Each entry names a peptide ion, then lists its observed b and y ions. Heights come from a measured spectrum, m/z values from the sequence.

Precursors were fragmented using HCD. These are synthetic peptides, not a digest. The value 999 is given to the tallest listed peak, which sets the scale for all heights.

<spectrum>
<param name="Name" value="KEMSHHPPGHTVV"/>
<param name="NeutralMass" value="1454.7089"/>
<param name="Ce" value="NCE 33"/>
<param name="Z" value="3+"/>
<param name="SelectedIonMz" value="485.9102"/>
<mzs>118.086 217.155 258.145 353.698 375.671 422.227 424.198 455.261 501.235 569.764 599.793 609.336 613.276 620.288 664.314 669.822 706.388 750.335</mzs>
<intensities>210 300 40 290 619 80 60 40 90 739 50 170 789 290 140 70 999 400</intensities>
<ann>"y1+" "y2+" "b2+" "y7++" "b6++" "y8++" "b7++" "y4+" "b9++" "b10++" "y11++" "y6+" "b5+" "b11++" "y12++" "b12++" "y7+" "b6+"</ann>
</spectrum>

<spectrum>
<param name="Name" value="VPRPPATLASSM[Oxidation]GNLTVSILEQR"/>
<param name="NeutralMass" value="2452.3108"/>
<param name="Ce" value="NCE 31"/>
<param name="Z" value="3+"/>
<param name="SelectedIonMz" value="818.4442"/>
<mzs>175.119 303.178 353.230 416.756 432.220 452.274 545.304 658.388 698.356 745.420 754.898 832.504 844.489 903.541 945.536 990.573 1058.620 1229.685 1395.705 1463.752</mzs>
<intensities>160 250 120 130 180 100 320 180 160 949 180 340 669 380 999 230 350 400 130 110</intensities>
<ann>"y1+" "y2+" "b3+" "b8++" "y3+" "b9++" "y4+" "y5+" "b14++" "y6+" "b15++" "b8+" "y7+" "b9+" "y8+" "b10+" "y9+" "y11+" "b14+" "y13+"</ann>
</spectrum>

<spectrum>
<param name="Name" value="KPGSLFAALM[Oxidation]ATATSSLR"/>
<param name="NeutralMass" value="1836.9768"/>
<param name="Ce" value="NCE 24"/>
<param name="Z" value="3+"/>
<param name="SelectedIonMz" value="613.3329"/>
<mzs>175.119 226.155 242.150 288.203 351.203 368.203 370.208 375.235 386.721 403.722 443.263 462.267 477.240 483.293 516.781 533.782 552.299 563.315 569.300 602.823 630.361 634.352 638.342 688.866 701.398 735.400 772.435 778.411 806.437 885.519 953.472 1032.555 1103.592</mzs>
<intensities>77 15 31 15 15 61 15 77 108 31 200 323 246 15 507 200 230 999 15 292 61 999 92 46 123 830 584 31 922 615 369 154 92</intensities>
<ann>"y1+" "b2+" "b5++" "y2+" "b7++" "y7++" "b4+" "y3+" "b8++" "y8++" "b9++" "y4+" "y9++" "b5+" "b10++" "y10++" "b11++" "y5+" "y11++" "b12++" "b6+" "y6+" "b13++" "b14++" "b7+" "y7+" "b8+" "y15++" "y8+" "b9+" "y9+" "b10+" "b11+"</ann>
</spectrum>

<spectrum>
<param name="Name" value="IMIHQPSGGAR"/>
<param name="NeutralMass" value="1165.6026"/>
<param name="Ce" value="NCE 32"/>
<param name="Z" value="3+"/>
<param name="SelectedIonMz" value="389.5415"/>
<mzs>175.119 245.132 246.156 272.646 303.178 360.199 405.204 447.231 495.275 527.267 544.284 672.342 809.401</mzs>
<intensities>180 40 10 30 20 120 150 140 10 80 999 320 90</intensities>
<ann>"y1+" "b2+" "y2+" "y6++" "y3+" "y4+" "y8++" "y5+" "b4+" "y10++" "y6+" "y7+" "y8+"</ann>
</spectrum>

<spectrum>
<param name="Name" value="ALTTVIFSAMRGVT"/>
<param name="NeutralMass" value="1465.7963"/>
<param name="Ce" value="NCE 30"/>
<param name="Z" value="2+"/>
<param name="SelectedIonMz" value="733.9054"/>
<mzs>120.066 185.128 219.134 286.176 387.224 432.257 486.292 599.376 634.334 721.366 868.435 981.519 1080.587 1181.635 1191.655 1248.677 1282.682 1347.745</mzs>
<intensities>40 210 10 100 70 60 160 40 160 430 759 999 190 110 40 70 100 10</intensities>
<ann>"y1+" "b2+" "y2+" "b3+" "b4+" "y4+" "b5+" "b6+" "y6+" "y7+" "y8+" "y9+" "y10+" "y11+" "b11+" "b12+" "y12+" "b13+"</ann>
</spectrum>

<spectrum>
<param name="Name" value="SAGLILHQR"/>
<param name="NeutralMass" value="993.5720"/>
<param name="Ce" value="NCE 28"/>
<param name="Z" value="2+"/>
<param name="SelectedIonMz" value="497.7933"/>
<mzs>159.076 175.119 216.098 303.178 329.182 333.706 390.248 418.759 440.236 442.266 454.277 553.320 555.350 666.405 692.409 779.489 820.468 836.510 907.547</mzs>
<intensities>130 200 350 160 390 170 100 490 529 160 140 999 40 849 30 70 30 390 20</intensities>
<ann>"b2+" "y1+" "b3+" "y2+" "b4+" "y5++" "y6++" "y7++" "y3+" "b5+" "y8++" "y4+" "b6+" "y5+" "b7+" "y6+" "b8+" "y7+" "y8+"</ann>
</spectrum>

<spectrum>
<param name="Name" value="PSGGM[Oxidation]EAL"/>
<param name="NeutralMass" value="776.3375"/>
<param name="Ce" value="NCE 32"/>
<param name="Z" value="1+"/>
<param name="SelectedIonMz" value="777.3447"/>
<mzs>132.102 185.092 242.114 299.135 446.170 575.213 646.250</mzs>
<intensities>125 137 187 500 575 824 999</intensities>
<ann>"y1+" "b2+" "b3+" "b4+" "b5+" "b6+" "b7+"</ann>
</spectrum>

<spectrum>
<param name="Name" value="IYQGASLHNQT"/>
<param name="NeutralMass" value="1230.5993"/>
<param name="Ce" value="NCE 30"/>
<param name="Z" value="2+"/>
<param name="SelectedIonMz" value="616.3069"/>
<mzs>120.066 248.124 277.155 362.167 405.213 462.235 478.233 492.749 499.226 559.765 612.310 620.304 699.342 770.379 827.401 870.447 955.459 984.490 1118.522</mzs>
<intensities>60 30 619 80 200 50 150 10 490 100 120 10 260 150 999 20 280 20 160</intensities>
<ann>"y1+" "y2+" "b2+" "y3+" "b3+" "b4+" "y9++" "b9++" "y4+" "y10++" "y5+" "b6+" "y6+" "y7+" "y8+" "b8+" "y9+" "b9+" "y10+"</ann>
</spectrum>

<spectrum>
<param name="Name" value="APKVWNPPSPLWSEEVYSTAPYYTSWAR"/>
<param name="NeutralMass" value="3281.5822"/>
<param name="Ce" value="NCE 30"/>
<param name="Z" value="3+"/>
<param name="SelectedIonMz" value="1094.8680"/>
<mzs>175.119 246.156 297.192 396.261 397.221 432.235 519.267 522.251 557.769 582.340 620.315 687.372 696.383 783.378 793.436 795.409 859.930 909.465 946.442 977.520 990.996 1034.512 1043.495 1114.532 1120.555 1187.657 1215.579 1294.111 1302.611 1373.736 1465.675 1564.743</mzs>
<intensities>40 20 30 50 20 20 50 70 10 50 70 20 240 90 40 20 60 60 40 60 30 20 999 280 20 50 190 30 260 30 210 30</intensities>
<ann>"y1+" "y2+" "b3+" "b4+" "b7++" "y3+" "y4+" "y8++" "y9++" "b5+" "y5+" "b12++" "b6+" "y6+" "b7+" "b14++" "b15++" "b16++" "y7+" "b9+" "b17++" "b18++" "y8+" "y9+" "b20++" "b11+" "y10+" "y22++" "y11+" "b12+" "y12+" "y13+"</ann>
</spectrum>

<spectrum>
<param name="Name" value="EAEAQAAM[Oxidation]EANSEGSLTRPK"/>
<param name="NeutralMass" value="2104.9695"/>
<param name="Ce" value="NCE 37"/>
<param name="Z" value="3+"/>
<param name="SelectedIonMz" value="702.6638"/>
<mzs>147.113 201.087 244.166 330.130 351.219 379.730 400.267 444.251 487.767 501.314 544.788 580.307 600.262 614.398 644.828 671.299 701.430 718.346 753.865 758.452 789.383 853.412 887.495 888.931 974.527 1088.569 1159.607 1288.649 1435.685 1506.722 1577.759</mzs>
<intensities>80 839 280 250 30 70 200 30 50 330 70 90 50 220 150 50 170 140 200 999 190 50 360 40 629 669 450 340 30 30 40</intensities>
<ann>"y1+" "b2+" "y2+" "b3+" "y6++" "y7++" "y3+" "y8++" "y9++" "y4+" "y10++" "y11++" "b6+" "y5+" "y12++" "b7+" "y6+" "y13++" "y14++" "y7+" "y15++" "y16++" "y8+" "y17++" "y9+" "y10+" "y11+" "y12+" "y13+" "y14+" "y15+"</ann>
</spectrum>

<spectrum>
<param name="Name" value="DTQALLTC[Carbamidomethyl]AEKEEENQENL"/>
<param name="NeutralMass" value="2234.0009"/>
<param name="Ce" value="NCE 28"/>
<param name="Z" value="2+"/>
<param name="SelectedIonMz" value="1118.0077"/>
<mzs>132.102 246.145 345.140 375.187 416.178 503.246 529.262 617.289 642.346 743.393 746.332 866.888 903.424 930.918 974.461 995.439 1103.504 1132.512 1261.554 1332.591 1360.641 1489.684 1593.670</mzs>
<intensities>40 150 270 100 999 70 679 80 370 200 30 80 50 190 70 170 40 90 30 40 70 50 40</intensities>
<ann>"y1+" "y2+" "b3+" "y3+" "b4+" "y4+" "b5+" "y5+" "b6+" "b7+" "y6+" "b15++" "b8+" "b16++" "b9+" "b17++" "b10+" "y9+" "y10+" "y11+" "b12+" "b13+" "y13+"</ann>
</spectrum>

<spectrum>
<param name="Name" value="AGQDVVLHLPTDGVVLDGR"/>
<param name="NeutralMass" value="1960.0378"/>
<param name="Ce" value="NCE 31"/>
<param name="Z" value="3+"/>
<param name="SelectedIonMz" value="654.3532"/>
<mzs>129.066 175.119 232.140 257.124 280.164 347.167 372.151 410.719 460.251 471.220 514.772 515.788 559.320 566.311 570.288 571.314 639.844 652.336 658.388 683.372 696.386 701.870 715.410 745.920 751.404 795.454 820.431 830.437 852.968 916.997 931.484 933.515 945.508 1028.537 1131.616 1141.621 1246.643 1278.680 1303.664 1391.764 1402.733</mzs>
<intensities>190 70 779 180 40 300 220 20 549 110 230 30 779 20 50 60 140 40 80 30 70 10 410 100 20 80 130 210 220 10 150 180 60 999 10 200 10 70 60 20 20</intensities>
<ann>"b2+" "y1+" "y2+" "b3+" "y5++" "y3+" "b4+" "b8++" "y4+" "b5+" "y10++" "b10++" "y5+" "b11++" "b6+" "y11++" "y12++" "b13++" "y6+" "b7+" "y13++" "b14++" "y7+" "y14++" "b15++" "y15++" "b8+" "y8+" "y16++" "y17++" "y9+" "b9+" "y18++" "y10+" "b11+" "y11+" "b12+" "y12+" "b13+" "y13+" "b14+"</ann>
</spectrum>

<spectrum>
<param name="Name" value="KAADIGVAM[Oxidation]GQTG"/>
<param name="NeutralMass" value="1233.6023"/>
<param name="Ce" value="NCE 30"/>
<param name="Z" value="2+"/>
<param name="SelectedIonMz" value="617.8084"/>
<mzs>177.087 200.139 271.176 305.146 362.167 363.711 386.203 437.229 465.739 499.287 509.202 529.769 556.309 580.240 580.292 655.377 726.414 736.329 873.450 930.471 1058.530</mzs>
<intensities>809 60 130 70 50 210 320 320 60 569 100 120 120 130 290 999 679 60 529 250 529</intensities>
<ann>"y2+" "b2+" "b3+" "y3+" "y4+" "b8++" "b4+" "b9++" "b10++" "b5+" "y5+" "b11++" "b6+" "y6+" "b12++" "b7+" "b8+" "y8+" "b9+" "b10+" "b11+"</ann>
</spectrum>